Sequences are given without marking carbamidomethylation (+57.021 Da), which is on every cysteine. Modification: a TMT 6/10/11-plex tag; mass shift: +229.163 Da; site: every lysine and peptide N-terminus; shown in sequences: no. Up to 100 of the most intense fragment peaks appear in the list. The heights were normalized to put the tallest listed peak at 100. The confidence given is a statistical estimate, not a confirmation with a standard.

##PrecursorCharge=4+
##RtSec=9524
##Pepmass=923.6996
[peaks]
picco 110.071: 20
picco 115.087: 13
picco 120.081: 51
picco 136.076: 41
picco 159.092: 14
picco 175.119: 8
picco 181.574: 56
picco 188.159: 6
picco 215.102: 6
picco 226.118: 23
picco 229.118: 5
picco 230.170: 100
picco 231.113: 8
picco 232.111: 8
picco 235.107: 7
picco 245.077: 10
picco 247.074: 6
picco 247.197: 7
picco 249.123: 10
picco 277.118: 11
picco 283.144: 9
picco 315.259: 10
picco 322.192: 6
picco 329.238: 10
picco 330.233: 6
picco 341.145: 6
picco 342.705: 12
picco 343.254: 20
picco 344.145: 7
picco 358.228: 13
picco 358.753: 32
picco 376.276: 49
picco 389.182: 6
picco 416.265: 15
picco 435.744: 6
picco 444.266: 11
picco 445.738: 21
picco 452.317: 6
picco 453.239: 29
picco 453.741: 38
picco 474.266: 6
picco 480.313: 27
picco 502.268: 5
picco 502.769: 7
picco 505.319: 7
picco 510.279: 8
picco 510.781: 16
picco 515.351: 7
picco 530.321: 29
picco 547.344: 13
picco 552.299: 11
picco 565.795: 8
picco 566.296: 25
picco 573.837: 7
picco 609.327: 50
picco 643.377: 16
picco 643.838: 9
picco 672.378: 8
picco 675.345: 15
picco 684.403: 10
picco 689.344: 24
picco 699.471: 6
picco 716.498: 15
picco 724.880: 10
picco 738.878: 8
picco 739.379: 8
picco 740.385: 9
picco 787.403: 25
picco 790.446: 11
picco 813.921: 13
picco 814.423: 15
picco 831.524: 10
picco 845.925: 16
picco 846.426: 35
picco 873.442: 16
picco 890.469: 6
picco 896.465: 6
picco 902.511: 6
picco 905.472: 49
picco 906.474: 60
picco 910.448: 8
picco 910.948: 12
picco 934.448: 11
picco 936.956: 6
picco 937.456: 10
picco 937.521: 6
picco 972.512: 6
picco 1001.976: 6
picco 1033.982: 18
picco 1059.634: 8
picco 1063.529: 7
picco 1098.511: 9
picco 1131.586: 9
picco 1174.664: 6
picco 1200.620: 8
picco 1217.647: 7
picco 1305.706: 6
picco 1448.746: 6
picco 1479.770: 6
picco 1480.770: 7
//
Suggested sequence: QFNRDVLDCVVDEMDFSSMDLDDALRK
Assignment confidence: 0.99
Modified residues: only the fixed ones | Molecular formula: C151[13C]8H253N39[15N]2O53S3 | Calculated monoisotopic mass: 3690.7734 Da | Precursor mass error: -1.1 ppm | Share of listed intensity explained: 41% | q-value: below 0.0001 | Taxon: Mus musculus
Annotated peaks: 120.081: imm. F, 230.170: cleaved tag, 330.233: a1, 344.145: int. VDE, 358.228: b1, 358.753: y4(2+), 376.276: y1, 416.265: y5(2+), 445.738: b5(2+), 515.351: y2-NH3, 530.321: y7(2+), 609.327: b8(2+), 689.344: b9(2+), 699.471: y4-NH3, 716.498: y4, 738.878: b10(2+), 739.379: b10(2+) iso1, 740.385: y11(2+), 813.921: y12(2+), 814.423: y12(2+) iso1, 831.524: y5, 845.925: b12(2+), 873.442: b5-NH3, 890.469: b5, 910.448: b13(2+), 910.948: b13(2+) iso1, 936.956: y14(2+), 937.456: y14(2+) iso1, 972.512: b6-NH3, 1059.634: y7, 1174.664: y8, 1200.620: b8-NH3, 1217.647: b8, 1305.706: y9, 1479.770: y11, 1480.770: y11 iso1

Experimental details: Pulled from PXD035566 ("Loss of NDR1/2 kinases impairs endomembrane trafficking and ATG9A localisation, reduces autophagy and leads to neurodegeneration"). Source organism: Mus musculus. Digested with trypsin. Spectra were acquired by HCD fragmentation; the instrument was Orbitrap Eclipse.